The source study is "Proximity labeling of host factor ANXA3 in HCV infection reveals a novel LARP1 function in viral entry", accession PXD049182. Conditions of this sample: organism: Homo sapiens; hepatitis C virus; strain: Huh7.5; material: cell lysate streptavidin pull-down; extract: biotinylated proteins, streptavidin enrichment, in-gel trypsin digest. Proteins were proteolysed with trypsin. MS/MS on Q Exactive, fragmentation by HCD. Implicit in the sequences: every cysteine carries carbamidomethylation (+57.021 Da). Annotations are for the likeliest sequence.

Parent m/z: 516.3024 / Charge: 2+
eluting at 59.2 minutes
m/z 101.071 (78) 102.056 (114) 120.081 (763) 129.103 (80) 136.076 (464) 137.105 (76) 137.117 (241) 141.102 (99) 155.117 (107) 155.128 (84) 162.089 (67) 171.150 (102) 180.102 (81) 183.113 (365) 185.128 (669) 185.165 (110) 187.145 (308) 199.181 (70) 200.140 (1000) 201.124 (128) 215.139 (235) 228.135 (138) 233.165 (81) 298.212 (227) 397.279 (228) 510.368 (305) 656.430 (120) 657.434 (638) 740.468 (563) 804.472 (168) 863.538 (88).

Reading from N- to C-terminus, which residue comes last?
That is arginine (R).

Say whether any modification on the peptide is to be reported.
Yes. The peptide carries the following: oxidation on M3 and a heavy SILAC label on R8.

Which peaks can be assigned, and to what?
y1 +R(+10) at 185.128, y2 +L at 298.212, y3 +V at 397.279, y4 +L at 510.368, y5 +F at 657.434, y6 +M(ox) at 804.472, b2 +NL at 228.135, y6-CH4SO at 740.468, a2 at 200.140, immonium F at 120.081

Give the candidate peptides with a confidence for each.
{"NLM(ox)FLVLR(+10)": "99%"}

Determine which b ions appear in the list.
b2.

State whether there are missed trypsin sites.
None were missed.

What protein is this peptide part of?
Asparagine--tRNA ligase, cytoplasmic (NARS1, O43776, Homo sapiens), residues 143 to 150.